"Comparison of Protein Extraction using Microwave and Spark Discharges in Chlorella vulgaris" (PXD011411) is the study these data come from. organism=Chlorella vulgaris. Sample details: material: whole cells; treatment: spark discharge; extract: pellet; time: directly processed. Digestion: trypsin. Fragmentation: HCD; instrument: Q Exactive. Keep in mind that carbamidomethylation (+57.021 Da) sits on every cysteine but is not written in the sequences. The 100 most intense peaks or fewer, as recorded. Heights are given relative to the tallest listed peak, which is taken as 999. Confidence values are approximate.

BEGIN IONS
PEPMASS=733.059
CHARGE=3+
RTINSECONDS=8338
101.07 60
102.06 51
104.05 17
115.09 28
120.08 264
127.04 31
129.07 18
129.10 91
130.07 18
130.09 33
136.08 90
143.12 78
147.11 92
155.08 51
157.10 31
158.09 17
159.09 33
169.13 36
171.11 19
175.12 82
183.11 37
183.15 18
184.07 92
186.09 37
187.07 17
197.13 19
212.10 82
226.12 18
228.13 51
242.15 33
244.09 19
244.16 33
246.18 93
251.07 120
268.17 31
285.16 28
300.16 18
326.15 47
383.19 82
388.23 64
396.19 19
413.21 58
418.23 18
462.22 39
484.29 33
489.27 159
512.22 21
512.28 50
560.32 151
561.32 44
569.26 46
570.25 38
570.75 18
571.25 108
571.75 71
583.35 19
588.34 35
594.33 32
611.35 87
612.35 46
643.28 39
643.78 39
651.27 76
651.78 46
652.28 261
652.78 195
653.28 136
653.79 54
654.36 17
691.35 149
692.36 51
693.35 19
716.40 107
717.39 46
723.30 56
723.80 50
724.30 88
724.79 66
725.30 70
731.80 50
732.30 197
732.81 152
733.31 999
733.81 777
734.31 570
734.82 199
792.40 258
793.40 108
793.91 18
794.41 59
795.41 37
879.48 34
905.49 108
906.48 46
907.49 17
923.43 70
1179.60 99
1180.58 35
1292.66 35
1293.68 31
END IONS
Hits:
1) VGAGQVVPGLDEGLLTMATGGVR: 99%
Mods: none
Bond coverage: 14 of 22
Protein: peptidylprolyl isomerase (D9Q98_002957, A0A9D4YZL8)
Taxon: Chlorella vulgaris
Observed mass: 2196.155 Da
Fragment ions:
ion	m/z
imm Q	101.07
imm E	102.06
imm M	104.05
a2	129.10
b2	157.10
y1-NH3	158.09
y1	175.12
int GAG	186.09
b3	228.13
int PGL	268.17
b4	285.16
int EGL	300.16
int PGLD	383.19
y4	388.23
b5-NH3	396.19
b5	413.21
a6	484.29
y5	489.27
b6	512.28
y6	560.32
y6 13C	561.32
int PGLDEG	569.26
a7	583.35
b7-NH3	594.33
b7	611.35
b7 13C	612.35
y7	691.35
y7 13C	692.36
y8	792.40
y8 13C	793.40
y8 13C2	794.41
y8 13C3	795.41
y9	905.49
b13	1179.60